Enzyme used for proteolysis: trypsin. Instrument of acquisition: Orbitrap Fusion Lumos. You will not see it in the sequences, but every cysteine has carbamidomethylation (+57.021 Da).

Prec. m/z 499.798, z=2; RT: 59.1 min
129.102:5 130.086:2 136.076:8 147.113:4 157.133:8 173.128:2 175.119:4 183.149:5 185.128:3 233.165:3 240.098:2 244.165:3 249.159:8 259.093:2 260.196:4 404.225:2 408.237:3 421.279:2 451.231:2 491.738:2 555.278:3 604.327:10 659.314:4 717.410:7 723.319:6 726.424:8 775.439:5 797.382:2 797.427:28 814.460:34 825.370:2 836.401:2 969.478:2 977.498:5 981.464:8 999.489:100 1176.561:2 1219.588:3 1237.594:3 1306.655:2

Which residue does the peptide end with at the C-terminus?
Lysine, symbol K.

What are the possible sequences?
AIPINTELK - 0.99

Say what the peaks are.
- 814.460: y7
- 797.427: y7-NH3
- 604.327: y5
- 157.133: a2
- 717.410: y6
- 129.102: y1-H2O
- 147.113: y1
- 260.196: y2
- 555.278: internal PINTE
- 185.128: b2
- 130.086: y1-NH3